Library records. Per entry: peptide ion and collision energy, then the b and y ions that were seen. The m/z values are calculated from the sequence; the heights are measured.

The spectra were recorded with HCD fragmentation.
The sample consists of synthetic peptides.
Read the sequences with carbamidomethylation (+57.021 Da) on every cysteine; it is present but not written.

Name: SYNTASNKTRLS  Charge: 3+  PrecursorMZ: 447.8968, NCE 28
251.103	11	b2
375.235	1	y3
403.230	4	y7 2+
438.749	8	y8 2+
476.283	5	y4
489.272	20	y9 2+
546.294	100	y10 2+
604.378	2	y5
618.820	1	b11 2+
627.826	9	y11 2+
718.421	3	y6
805.453	8	y7
876.490	3	y8

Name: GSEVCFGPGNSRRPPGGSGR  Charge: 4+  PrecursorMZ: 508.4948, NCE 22
145.061	3	b2
274.103	8	b3
373.172	5	b4
432.229	3	y13 3+
451.236	22	y14 3+
500.259	34	y15 3+
533.202	1	b5
553.602	100	y16 3+
586.625	51	y17 3+
629.639	21	y18 3+

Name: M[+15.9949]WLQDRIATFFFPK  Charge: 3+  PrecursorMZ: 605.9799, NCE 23
244.166	13	y2
334.122	13	b2
447.206	13	b3
480.242	13	b7 2+
515.761	13	b8 2+
621.338	13	y10 2+
685.371	60	y5
741.909	100	y12 2+
786.419	13	y6
834.948	27	y13 2+
857.456	13	y7